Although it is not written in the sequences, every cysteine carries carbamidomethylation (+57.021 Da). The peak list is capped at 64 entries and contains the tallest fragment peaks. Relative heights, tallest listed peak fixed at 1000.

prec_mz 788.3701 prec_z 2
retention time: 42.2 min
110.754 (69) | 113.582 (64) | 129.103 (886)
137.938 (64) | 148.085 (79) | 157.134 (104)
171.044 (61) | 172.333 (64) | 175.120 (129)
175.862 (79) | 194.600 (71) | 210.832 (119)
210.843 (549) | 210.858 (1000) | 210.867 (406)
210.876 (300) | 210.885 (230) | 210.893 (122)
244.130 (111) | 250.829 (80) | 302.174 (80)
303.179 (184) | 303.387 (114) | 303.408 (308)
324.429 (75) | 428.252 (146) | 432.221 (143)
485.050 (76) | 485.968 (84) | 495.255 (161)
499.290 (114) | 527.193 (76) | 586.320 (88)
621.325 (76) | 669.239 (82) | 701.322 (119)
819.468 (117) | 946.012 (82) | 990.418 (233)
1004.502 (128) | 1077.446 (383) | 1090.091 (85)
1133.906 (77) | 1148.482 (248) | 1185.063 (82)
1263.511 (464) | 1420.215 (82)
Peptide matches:
#1 ALKDASSDSGPDEQR (confident)
Mods: none; Formula: C62H102N20O28; Error: +5.3 ppm; Intensity explained: 28%; Backbone bonds with an ion: 8 of 14; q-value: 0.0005; Protein match: LD37516p (Dmel\CG11771, Q9VC06); Position in protein: 156-170; Measured neutral mass: 1574.726 Da; Residues whose order the peaks leave open: A1-K3, S7-S9, G10-D12
What each peak is: 175.120 -> y1, 303.179 -> y2, 432.221 -> y3, 701.322 -> y6, 990.418 -> y9, 1077.446 -> y10, 1148.482 -> y11, 1263.511 -> y12, 428.252 -> b4, 499.290 -> b5, 586.320 -> b6, 157.134 -> a2

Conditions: The sample was obtained from Drosophila melanogaster. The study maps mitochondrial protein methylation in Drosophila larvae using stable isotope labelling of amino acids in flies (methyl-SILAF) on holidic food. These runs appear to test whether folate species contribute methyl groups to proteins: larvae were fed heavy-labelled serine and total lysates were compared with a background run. Protease for the digest: trypsin. The fragmentation method was HCD.